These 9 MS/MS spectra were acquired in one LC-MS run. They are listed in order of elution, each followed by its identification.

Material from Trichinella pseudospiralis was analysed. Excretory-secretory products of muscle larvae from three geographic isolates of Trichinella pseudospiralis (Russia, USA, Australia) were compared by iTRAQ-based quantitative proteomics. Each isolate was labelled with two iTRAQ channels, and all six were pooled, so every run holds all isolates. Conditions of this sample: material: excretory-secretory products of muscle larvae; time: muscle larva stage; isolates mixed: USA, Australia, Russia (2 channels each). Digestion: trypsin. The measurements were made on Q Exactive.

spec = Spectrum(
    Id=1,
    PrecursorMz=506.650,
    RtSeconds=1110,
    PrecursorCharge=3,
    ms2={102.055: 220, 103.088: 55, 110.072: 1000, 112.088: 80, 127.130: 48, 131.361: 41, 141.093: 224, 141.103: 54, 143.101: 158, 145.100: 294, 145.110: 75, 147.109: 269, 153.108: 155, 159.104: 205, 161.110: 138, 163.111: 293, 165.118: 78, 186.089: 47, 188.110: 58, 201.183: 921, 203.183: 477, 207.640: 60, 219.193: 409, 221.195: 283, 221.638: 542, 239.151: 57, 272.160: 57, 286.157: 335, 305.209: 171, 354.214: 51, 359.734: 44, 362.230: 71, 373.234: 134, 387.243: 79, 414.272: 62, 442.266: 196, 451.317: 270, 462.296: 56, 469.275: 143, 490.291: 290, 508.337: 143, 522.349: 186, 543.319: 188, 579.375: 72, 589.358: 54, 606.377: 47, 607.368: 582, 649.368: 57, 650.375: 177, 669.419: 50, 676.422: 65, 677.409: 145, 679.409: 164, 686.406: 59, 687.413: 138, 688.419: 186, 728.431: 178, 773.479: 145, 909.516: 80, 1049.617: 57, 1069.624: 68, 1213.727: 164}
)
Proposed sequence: [iTRAQ8plex]-GQVRPPAGK[iTRAQ8plex]
P(correct): 90%
Calculated monoisotopic mass: 1516.9299 Da
Peak annotations:
112.088,immonium R-NH3
305.209,tag ion
362.230,b1
373.234,b4++
387.243,y5++
451.317,y1
462.296,a2
490.291,b2
508.337,y2
579.375,y3
589.358,b3
676.422,y4
728.431,b4-NH3
773.479,y5
1049.617,b8-H2O

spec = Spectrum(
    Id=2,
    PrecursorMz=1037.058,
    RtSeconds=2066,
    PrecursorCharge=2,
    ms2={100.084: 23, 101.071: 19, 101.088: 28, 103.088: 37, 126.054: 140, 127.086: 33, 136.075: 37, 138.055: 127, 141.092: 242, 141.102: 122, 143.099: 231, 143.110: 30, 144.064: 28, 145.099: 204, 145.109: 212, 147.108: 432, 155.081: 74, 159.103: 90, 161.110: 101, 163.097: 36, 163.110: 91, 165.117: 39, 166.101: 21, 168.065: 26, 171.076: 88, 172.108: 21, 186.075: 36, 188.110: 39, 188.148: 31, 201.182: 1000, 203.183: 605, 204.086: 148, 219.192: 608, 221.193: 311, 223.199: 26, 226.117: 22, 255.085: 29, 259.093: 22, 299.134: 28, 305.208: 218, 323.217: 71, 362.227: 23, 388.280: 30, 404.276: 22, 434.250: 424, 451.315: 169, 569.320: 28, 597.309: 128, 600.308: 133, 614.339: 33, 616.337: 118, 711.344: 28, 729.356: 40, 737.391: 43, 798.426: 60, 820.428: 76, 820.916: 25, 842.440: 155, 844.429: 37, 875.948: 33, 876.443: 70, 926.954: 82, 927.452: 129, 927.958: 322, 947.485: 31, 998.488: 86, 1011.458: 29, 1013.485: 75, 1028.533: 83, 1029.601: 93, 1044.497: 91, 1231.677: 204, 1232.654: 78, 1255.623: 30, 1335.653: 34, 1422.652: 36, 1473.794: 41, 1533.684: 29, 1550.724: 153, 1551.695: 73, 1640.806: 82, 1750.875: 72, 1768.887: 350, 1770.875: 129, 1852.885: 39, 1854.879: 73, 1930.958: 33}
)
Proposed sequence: [iTRAQ8plex]-EYK[iTRAQ8plex]SDLEC[Methylthio]K[iTRAQ8plex]
P(correct): 99%
Calculated monoisotopic mass: 2072.1050 Da
Peak annotations:
136.075,immonium Y
305.208,tag ion
434.250,b1
451.315,y1
569.320,a2
597.309,b2
600.308,y2
616.337,b5++
711.344,y3-H2O
729.356,y3
737.391,b7++
820.428,y8++
842.440,y4
1028.533,p-NH3++
1029.601,b3
1044.497,y6
1231.677,b5
1473.794,b7

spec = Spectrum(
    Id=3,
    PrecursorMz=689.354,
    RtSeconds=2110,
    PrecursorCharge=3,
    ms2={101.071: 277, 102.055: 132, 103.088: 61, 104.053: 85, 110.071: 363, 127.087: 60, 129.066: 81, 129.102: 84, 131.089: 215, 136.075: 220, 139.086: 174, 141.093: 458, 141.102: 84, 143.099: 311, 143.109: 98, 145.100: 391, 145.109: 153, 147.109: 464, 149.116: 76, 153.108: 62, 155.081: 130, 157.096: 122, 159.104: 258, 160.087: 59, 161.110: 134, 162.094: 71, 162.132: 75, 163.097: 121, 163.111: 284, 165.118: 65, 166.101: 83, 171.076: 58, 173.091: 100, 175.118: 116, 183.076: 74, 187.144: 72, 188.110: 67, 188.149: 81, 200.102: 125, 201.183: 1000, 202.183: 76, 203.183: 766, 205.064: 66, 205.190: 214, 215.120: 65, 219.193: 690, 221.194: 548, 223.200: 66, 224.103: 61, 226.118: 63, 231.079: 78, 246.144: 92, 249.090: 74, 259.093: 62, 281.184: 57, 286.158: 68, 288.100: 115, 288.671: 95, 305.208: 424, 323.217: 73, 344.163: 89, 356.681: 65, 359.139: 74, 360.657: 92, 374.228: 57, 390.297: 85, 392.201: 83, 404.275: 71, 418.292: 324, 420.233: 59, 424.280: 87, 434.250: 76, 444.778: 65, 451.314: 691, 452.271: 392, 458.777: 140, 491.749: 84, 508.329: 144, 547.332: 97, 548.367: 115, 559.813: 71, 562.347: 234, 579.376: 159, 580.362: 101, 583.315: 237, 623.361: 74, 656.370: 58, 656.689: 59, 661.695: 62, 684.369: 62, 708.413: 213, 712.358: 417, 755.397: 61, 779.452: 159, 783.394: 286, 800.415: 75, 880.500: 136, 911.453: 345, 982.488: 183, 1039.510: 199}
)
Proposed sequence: [iTRAQ8plex]-FMEAQAGM[Oxidation]TAEQK[iTRAQ8plex]
P(correct): 99%
Calculated monoisotopic mass: 2065.0434 Da
Peak annotations:
101.071,immonium Q
102.055,immonium E
104.053,immonium M
305.208,tag ion
424.280,a1
451.314,y1
562.347,y2-NH3
579.376,y2
583.315,b2
684.369,a3
708.413,y3
712.358,b3
755.397,a4
779.452,y4
783.394,b4
880.500,y5
911.453,b5
982.488,b6
1039.510,b7

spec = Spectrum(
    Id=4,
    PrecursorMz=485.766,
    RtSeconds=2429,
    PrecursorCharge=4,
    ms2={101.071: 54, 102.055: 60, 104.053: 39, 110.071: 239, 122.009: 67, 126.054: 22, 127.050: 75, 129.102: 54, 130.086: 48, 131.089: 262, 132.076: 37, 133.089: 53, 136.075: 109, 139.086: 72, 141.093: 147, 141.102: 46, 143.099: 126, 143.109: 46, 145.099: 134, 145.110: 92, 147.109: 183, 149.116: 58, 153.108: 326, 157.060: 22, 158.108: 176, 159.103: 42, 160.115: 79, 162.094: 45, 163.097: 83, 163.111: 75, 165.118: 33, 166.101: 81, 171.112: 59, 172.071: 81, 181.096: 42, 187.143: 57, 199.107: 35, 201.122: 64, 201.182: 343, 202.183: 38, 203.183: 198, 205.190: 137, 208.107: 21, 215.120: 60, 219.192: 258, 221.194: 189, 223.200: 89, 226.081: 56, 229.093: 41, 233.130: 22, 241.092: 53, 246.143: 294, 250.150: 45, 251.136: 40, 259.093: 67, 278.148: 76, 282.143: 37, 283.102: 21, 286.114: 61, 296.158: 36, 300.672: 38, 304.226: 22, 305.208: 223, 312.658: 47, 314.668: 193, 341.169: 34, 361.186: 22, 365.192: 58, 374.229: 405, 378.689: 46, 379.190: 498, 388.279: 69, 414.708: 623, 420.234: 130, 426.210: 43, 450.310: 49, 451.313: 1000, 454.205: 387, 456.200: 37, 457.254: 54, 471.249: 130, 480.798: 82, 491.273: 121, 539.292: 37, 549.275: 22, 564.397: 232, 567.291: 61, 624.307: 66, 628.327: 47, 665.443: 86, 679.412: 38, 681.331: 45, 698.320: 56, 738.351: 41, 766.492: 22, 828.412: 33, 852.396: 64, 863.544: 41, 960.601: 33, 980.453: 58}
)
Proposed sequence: [iTRAQ8plex]-C[Methylthio]LGGGNQPPTTIK[iTRAQ8plex]
P(correct): 99%
Calculated monoisotopic mass: 1939.0481 Da
Peak annotations:
101.071,immonium Q
172.071,int. GGG
229.093,int. GGN
278.148,int. PPT-H2O
286.114,int. GGGN
296.158,int. PPT
305.208,tag ion
426.210,a1
451.313,y1
454.205,b1
480.798,y6++
539.292,a2
549.275,b2-H2O
564.397,y2
567.291,b2
624.307,b3
665.443,y3
681.331,b4
738.351,b5
766.492,y4
852.396,b6
863.544,y5
960.601,y6
980.453,b7

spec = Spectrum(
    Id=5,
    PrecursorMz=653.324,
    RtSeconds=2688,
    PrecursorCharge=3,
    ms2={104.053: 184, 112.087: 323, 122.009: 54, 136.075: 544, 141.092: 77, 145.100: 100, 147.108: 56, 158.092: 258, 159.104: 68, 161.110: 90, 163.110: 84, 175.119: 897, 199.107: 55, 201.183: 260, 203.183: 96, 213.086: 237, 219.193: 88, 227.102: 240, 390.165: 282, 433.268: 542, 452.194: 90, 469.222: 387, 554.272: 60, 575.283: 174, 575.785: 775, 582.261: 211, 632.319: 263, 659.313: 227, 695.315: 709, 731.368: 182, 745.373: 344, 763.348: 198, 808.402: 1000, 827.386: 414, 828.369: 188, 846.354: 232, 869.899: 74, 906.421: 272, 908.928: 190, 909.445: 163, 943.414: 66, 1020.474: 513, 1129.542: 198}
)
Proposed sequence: [iTRAQ8plex]-QC[Methylthio]LSRPDIPEYMR
P(correct): 99%
Calculated monoisotopic mass: 1956.9527 Da
Peak annotations:
104.053,immonium M
112.087,immonium R-NH3
136.075,immonium Y
158.092,y1-NH3
175.119,y1
199.107,int. PE-CO
213.086,int. PD
227.102,int. PE
390.165,int. PEY
433.268,b1
452.194,y3-NH3
469.222,y3
554.272,a2
575.785,b7++
582.261,b2
632.319,b8++
695.315,y5
745.373,b10++
763.348,y12++
808.402,y6
1020.474,y8

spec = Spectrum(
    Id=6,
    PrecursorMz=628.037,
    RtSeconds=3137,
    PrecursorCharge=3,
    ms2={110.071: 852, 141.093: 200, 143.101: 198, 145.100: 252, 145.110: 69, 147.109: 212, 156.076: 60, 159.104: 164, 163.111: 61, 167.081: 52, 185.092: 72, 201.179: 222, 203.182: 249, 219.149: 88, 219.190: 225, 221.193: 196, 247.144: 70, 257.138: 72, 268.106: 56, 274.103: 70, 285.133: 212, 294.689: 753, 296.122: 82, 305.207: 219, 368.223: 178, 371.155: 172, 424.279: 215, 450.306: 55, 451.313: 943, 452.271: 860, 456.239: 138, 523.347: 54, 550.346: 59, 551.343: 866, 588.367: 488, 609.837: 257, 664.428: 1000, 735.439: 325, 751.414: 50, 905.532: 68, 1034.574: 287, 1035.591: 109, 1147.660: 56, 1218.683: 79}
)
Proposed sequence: [iTRAQ8plex]-FVLPSEGIFHK[iTRAQ8plex]
P(correct): 99%
Calculated monoisotopic mass: 1881.0974 Da
Peak annotations:
110.071,immonium H
167.081,int. PS-H2O
185.092,int. PS
257.138,int. FH-CO
274.103,int. SEG
285.133,int. FH
294.689,y2++
368.223,y3++
371.155,int. PSEG
424.279,a1
451.313,y1
452.271,b1
523.347,a2
551.343,b2
588.367,y2
609.837,y8++
664.428,b3
735.439,y3
905.532,y5
1034.574,b7
1147.660,b8
1218.683,y8

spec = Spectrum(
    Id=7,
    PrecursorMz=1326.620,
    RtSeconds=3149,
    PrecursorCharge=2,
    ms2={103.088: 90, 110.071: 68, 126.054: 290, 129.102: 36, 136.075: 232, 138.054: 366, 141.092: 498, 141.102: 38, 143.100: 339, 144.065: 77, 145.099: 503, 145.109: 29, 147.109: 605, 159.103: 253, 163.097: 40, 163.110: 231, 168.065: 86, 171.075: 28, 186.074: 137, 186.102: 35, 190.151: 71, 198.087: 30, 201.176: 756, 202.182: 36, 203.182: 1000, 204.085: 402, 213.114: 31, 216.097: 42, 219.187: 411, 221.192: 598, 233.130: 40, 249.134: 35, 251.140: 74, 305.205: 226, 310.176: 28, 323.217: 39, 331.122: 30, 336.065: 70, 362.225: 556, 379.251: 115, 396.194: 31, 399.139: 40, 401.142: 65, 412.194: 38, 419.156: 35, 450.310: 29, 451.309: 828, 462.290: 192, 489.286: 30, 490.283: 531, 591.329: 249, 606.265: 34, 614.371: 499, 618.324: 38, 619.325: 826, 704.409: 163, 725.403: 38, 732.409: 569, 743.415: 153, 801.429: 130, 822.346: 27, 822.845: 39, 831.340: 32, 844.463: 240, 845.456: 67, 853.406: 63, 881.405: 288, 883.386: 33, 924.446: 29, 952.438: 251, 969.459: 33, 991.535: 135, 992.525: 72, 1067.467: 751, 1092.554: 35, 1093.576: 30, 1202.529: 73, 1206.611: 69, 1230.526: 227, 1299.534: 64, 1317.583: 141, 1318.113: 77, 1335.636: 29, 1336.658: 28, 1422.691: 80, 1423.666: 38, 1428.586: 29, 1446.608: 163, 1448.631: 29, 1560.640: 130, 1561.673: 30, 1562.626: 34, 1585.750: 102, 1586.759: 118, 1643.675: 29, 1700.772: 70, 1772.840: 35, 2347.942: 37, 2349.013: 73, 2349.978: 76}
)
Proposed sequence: [iTRAQ8plex]-GQELC[Methylthio]ADYSENTFTEYK[iTRAQ8plex]
P(correct): 99%
Calculated monoisotopic mass: 2651.2345 Da
Peak annotations:
136.075,immonium Y
216.097,int. NT
331.122,int. SEN
336.065,int. C[Methylthio]AD
362.225,b1
451.309,y1
462.290,a2
490.283,b2
591.329,a3
614.371,y2
619.325,b3
725.403,y3-H2O
732.409,b4
743.415,y3
844.463,y4
853.406,a5
881.405,b5
924.446,a6
952.438,b6
991.535,y5
1067.467,b7
1092.554,y6
1202.529,a8
1206.611,y7
1230.526,b8
1299.534,b9-H2O
1317.583,b9
1318.113,p-NH3++
1335.636,y8
1422.691,y9
1428.586,b10-H2O
1446.608,b10
1560.640,b11
1585.750,y10
1586.759,y10 iso1
1643.675,b12-H2O
1700.772,y11

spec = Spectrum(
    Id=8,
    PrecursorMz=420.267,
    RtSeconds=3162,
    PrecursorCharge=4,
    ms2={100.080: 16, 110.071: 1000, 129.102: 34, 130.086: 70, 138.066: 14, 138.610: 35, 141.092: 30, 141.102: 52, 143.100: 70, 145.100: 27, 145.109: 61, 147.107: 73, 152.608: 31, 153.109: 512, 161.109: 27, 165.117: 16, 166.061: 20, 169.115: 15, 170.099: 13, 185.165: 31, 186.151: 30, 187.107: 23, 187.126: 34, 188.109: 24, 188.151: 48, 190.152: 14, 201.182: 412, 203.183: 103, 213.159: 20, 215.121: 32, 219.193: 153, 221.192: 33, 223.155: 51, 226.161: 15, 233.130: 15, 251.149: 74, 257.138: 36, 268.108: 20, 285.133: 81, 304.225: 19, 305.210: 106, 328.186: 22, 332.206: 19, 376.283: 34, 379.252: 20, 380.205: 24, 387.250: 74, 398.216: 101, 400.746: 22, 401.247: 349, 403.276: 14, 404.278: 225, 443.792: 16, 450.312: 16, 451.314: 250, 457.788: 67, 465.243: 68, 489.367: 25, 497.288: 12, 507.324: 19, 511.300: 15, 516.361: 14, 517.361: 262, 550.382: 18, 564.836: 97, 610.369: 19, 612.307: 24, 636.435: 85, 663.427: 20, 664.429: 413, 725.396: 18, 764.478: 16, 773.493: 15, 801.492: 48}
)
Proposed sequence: [iTRAQ8plex]-VLFHLVDVK[iTRAQ8plex]
P(correct): 99%
Calculated monoisotopic mass: 1677.0439 Da
Peak annotations:
110.071,immonium H
185.165,int. LV-CO
213.159,int. LV
223.155,int. HL-CO
226.161,y1++
251.149,int. HL
257.138,int. FH-CO
285.133,int. FH
305.210,tag ion
328.186,int. LVD
376.283,a1
398.216,int. LFH
401.247,b4++
404.278,b1
451.314,y1
457.788,b5++
465.243,int. HLVD
489.367,a2
507.324,b6++
511.300,int. LFHL
517.361,b2
550.382,y2
564.836,b7++
636.435,a3
664.429,b3
764.478,y4
773.493,a4
801.492,b4

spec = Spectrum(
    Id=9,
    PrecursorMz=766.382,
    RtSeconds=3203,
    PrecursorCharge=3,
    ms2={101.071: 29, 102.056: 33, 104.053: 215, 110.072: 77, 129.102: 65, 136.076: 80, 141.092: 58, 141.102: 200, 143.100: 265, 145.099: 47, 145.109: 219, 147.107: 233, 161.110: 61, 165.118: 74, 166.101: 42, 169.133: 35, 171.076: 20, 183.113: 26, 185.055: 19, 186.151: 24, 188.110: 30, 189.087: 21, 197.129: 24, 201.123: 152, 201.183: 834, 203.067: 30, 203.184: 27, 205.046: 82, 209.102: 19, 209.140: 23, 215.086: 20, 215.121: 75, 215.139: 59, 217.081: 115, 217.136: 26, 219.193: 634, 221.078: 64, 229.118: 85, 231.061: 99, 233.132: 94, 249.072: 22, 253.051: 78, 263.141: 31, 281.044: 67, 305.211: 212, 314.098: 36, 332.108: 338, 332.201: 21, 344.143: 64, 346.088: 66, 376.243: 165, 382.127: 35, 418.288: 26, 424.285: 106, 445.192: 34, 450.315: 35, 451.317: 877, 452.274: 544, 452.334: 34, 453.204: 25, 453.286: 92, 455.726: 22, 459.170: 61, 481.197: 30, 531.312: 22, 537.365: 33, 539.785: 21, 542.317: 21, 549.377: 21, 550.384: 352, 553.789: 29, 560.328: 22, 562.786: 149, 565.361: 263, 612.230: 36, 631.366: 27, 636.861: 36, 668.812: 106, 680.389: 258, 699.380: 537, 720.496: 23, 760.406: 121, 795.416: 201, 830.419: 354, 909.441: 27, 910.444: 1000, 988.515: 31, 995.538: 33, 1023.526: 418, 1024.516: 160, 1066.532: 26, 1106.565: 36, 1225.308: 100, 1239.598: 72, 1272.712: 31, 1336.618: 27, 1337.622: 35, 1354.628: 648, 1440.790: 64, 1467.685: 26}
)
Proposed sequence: [iTRAQ8plex]-FLDDDLTDDIMC[Methylthio]VK[iTRAQ8plex]
P(correct): 99%
Calculated monoisotopic mass: 2296.1251 Da
Peak annotations:
104.053,immonium M
189.087,int. TD-CO
197.129,int. LT-H2O
201.123,int. LD-CO
203.067,int. DD-CO
215.139,int. LT
217.081,int. TD
221.078,int. C[Methylthio]V-CO
229.118,int. LD
231.061,int. DD
249.072,int. C[Methylthio]V
253.051,int. MC[Methylthio]-CO
281.044,int. MC[Methylthio]
305.211,tag ion
314.098,int. TDD-H2O
332.108,int. TDD
344.143,int. LDD
346.088,int. DDD
424.285,a1
445.192,int. DDLT
451.317,y1
459.170,int. LDDD
537.365,a2
550.384,y2
565.361,b2
680.389,b3
699.380,y3
795.416,b4
830.419,y4
910.444,b5
1023.526,b6
1106.565,b7-H2O
1239.598,b8
1336.618,b9-H2O
1337.622,b9-H2O iso1
1354.628,b9